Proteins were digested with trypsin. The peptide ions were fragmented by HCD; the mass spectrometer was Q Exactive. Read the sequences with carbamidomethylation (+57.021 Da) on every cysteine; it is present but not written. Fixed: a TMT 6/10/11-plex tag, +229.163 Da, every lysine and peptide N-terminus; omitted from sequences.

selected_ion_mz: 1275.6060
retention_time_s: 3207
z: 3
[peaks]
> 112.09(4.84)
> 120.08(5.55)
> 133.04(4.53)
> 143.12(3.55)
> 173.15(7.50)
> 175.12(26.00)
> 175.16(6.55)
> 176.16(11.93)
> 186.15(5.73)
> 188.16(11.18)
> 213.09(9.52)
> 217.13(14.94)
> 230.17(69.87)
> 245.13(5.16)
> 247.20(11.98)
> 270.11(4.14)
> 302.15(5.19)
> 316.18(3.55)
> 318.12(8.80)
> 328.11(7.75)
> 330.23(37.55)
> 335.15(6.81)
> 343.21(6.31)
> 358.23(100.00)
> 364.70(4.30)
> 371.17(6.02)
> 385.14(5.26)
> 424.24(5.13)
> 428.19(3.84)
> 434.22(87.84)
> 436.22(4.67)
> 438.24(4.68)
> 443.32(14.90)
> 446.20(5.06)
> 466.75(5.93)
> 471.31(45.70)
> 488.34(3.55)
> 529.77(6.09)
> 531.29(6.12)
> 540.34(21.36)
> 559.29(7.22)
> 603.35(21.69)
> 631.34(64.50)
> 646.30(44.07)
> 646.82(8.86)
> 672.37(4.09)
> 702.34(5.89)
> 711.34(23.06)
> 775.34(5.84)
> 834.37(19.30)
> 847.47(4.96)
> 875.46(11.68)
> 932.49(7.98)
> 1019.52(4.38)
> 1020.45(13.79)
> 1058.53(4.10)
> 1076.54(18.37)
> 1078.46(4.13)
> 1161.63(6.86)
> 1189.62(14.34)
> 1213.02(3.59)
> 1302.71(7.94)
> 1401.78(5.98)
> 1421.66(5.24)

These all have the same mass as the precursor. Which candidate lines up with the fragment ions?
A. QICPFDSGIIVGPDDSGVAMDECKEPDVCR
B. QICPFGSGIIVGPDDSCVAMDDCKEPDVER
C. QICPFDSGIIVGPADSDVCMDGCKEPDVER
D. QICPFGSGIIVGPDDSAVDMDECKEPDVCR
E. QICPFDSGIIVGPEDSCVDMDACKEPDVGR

Option D, QICPFGSGIIVGPDDSAVDMDECKEPDVCR. Matches (b and y ions) = 13 for A, 12 for B, 5 for C, 20 for D and 6 for E.

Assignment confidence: confident, 99%
Peak assignments:
b1	358.23
y3	434.22
tag ion	230.17
b3	631.34
b2	471.31
y5	646.30
a1	330.23
y1	175.12
y9^2+	711.34
a3	603.35
y11^2+	834.37
b8	1076.54
int(PF-CO)	217.13
a2	443.32
b9	1189.62
y15^2+	1020.45
b5	875.46
int(PD)	213.09
y8^2+	646.82
y2-NH3	318.12
b6	932.49
b10	1302.71
int(PDD)	328.11
int(PFGSGI)	559.29
a9	1161.63
y2	335.15
int(ICP)	371.17
b11	1401.78
y9-H2O^2+	702.34
y6	775.34
immonium F	120.08
int(GPDD)	385.14
y9	1421.66
int(PFG)	302.15
int(PF)	245.13
int(PFGSG)	446.20
a5	847.47
immonium R-NH3	112.09
immonium C(cam)	133.04
b7	1019.52
int(GPD)	270.11
b8-H2O	1058.53